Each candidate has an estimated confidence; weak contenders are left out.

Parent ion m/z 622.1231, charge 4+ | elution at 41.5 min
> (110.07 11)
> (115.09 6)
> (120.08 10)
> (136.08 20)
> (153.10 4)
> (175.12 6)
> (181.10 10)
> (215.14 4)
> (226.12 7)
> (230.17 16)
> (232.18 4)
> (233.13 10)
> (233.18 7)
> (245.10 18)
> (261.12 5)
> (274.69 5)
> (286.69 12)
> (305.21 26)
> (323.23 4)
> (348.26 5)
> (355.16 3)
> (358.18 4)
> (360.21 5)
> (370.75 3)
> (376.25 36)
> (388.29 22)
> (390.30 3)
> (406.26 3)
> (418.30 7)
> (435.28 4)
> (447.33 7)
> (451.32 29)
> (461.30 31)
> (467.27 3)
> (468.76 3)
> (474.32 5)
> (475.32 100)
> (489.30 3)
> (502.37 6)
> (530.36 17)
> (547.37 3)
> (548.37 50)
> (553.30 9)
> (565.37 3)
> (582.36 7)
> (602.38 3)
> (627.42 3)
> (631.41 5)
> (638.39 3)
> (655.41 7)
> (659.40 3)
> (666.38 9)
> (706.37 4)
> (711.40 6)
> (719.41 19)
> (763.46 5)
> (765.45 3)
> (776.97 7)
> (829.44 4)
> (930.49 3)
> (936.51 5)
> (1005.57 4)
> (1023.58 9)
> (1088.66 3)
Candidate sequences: {"[TMTpro]-AVPM[Oxidation]LTPK[TMTpro]PYSQPK[TMTpro]": "99%"}
Modified residues: a TMTpro tag on the N-terminus, oxidation on M4, a TMTpro tag on K8 and a TMTpro tag on K14
Precursor mass error: +1.5 ppm
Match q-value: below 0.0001
Observed mass: 2484.463 Da
Order not shown by the fragments: P3-M4, L5-T6, P7-K8, P9-Y10, S11-Q12
Peak assignments: 136.08 = immonium Y, 215.14 = LT internal, 226.12 = QP internal, 233.13 = PY-CO internal, 245.10 = PM[Oxidation] internal, 261.12 = PY internal, 274.69 = y_2²⁺, 305.21 = tag ion, 348.26 = a_1, 358.18 = PM[Oxidation]L internal, 376.25 = b_1, 447.33 = a_2, 451.32 = y_1, 475.32 = b_2, 530.36 = y_2-H2O, 548.37 = y_2, 627.42 = PK[TMTpro]P internal, 631.41 = TPK[TMTpro] internal, 655.41 = b_4-CH4SO, 659.40 = y_3-NH3, 719.41 = b_4, 763.46 = y_4, 776.97 = y_8²⁺, 1005.57 = y_6-H2O, 1023.58 = y_6

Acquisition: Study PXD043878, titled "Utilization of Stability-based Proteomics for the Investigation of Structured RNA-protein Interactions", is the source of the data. Organism of origin: Homo sapiens. Recorded for this sample: strain: LNCaP; material: nuclear lysate. Enzymatic digestion was performed using trypsin. MS instrument: Orbitrap Exploris 480 | fragmentation: HCD.